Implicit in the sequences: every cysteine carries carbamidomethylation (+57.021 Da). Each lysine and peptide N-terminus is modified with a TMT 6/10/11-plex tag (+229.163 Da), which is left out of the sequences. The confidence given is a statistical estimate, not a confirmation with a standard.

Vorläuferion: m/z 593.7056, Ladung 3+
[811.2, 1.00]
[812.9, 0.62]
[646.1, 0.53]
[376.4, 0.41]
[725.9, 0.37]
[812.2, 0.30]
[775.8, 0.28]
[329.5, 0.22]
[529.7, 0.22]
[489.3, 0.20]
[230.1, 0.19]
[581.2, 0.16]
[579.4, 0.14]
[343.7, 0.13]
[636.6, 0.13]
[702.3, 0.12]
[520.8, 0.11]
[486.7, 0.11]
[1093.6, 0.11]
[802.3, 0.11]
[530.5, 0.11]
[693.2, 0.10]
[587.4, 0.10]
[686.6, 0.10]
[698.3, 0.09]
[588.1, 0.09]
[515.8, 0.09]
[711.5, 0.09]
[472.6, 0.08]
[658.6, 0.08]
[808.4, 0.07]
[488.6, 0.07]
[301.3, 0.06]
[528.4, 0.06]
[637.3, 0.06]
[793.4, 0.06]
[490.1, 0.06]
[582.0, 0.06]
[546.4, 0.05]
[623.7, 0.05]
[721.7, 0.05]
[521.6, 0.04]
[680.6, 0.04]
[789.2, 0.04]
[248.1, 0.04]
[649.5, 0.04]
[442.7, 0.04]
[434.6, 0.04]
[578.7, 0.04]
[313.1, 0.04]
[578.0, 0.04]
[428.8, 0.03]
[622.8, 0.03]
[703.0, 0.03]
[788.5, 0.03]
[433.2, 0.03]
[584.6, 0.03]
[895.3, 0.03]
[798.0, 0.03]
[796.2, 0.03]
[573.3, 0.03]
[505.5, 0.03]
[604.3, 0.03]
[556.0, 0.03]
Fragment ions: y1 +K at 376.4, y2 +I at 489.3, y4 +MT at 721.7, y8 at 1093.6, y9²⁺ +K at 725.9, b1 +V at 329.5, b2 +K at 686.6, b2²⁺ at 343.7, b5²⁺ +PTS at 486.7, b8²⁺ +SMT at 646.1, a1 at 301.3, a2 at 658.6, precursor-H2O³⁺ at 588.1, y2 M+1 at 490.1
Best hit: VKPTSSMTIK - very high, 99%
PTMs: only the fixed ones
Molecular formula: C71[13C]12H146N15[15N]3O21S
Monoisotopic mass: 1778.0944 Da
Precursor error: +0.3 ppm
Bonds covered: 6 of 9
Peptide ends: one end was not made by the enzyme

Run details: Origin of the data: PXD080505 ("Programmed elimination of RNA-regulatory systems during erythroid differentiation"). Organisms in this study: Homo sapiens and Mus musculus. Conditions of this sample: material: sorted blood reticulocytes; method: TMT multiplexed, SPS-MS3 with FAIMS; fraction: BPRP fraction 08. The peptides result from digestion with trypsin. Fragmented using CID. MS2 resolution: low (0.5 m/z tolerance).